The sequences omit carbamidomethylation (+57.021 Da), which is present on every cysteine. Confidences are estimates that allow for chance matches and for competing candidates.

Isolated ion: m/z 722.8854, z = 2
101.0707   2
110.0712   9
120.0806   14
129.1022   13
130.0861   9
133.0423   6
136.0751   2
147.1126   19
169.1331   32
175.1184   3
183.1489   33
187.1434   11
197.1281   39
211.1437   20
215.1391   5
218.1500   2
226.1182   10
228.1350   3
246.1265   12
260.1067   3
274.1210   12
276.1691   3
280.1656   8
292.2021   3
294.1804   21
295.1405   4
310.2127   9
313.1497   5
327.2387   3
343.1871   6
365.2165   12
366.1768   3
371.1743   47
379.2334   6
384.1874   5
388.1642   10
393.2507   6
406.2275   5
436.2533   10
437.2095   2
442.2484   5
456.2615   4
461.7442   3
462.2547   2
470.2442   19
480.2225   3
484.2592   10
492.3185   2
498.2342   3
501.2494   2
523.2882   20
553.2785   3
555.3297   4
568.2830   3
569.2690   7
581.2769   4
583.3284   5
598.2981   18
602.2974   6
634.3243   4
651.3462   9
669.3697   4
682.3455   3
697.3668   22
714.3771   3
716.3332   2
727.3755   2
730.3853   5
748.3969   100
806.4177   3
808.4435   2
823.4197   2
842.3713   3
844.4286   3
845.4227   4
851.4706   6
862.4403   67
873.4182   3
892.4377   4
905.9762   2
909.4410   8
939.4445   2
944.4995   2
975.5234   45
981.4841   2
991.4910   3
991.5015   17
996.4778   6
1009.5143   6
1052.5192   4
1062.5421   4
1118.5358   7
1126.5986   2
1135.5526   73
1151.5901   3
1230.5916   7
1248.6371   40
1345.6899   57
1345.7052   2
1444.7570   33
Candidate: VPLCINPQSAAFK
Posterior probability: 99%
Modified residues: only the fixed ones
Monoisotopic mass: 1443.7544 Da
Precursor error: +1.3 ppm
Explained intensity: 84%
Bonds covered: 12 of 12
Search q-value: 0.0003
Residues whose order the peaks leave open: none
Fragment ions: 101.0707 = immonium Q, 120.0806 = immonium F, 129.1022 = y1-H2O, 130.0861 = y1-NH3, 133.0423 = immonium C(cam), 147.1126 = y1, 169.1331 = a2, 183.1489 = PL-CO internal, 197.1281 = b2, 211.1437 = PL internal, 226.1182 = PQ internal, 228.1350 = IN internal, 246.1265 = LC-CO internal, 274.1210 = LC internal, 276.1691 = y2-H2O, 292.2021 = b3-H2O, 294.1804 = y2, 295.1405 = PQS-H2O internal, 310.2127 = b3, 313.1497 = PQS internal, 365.2165 = y3, 371.1743 = PLC internal, 384.1874 = PQSA internal, 388.1642 = CIN internal, 436.2533 = y4, 442.2484 = a4, 470.2442 = b4, 484.2592 = PLCI internal, 501.2494 = LCIN internal, 523.2882 = y5, 555.3297 = a5, 568.2830 = y10^2+, 583.3284 = b5, 598.2981 = PLCIN internal, 634.3243 = y6-NH3, 651.3462 = y6, 669.3697 = a6, 697.3668 = b6, 714.3771 = precursor-NH3^2+, 730.3853 = y7-H2O, 748.3969 = y7, 844.4286 = y8-H2O, 845.4227 = y8-NH3, 862.4403 = y8, 975.5234 = y9, 991.5015 = b9-H2O, 1009.5143 = b9, 1062.5421 = b10-H2O, 1118.5358 = y10-NH3, 1135.5526 = y10, 1151.5901 = b11, 1248.6371 = y11, 1345.6899 = y12, 1444.7570 = precursor

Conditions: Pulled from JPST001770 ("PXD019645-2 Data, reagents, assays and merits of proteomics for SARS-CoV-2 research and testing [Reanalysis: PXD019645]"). Enzyme: trypsin. Acquired on Orbitrap Fusion Lumos.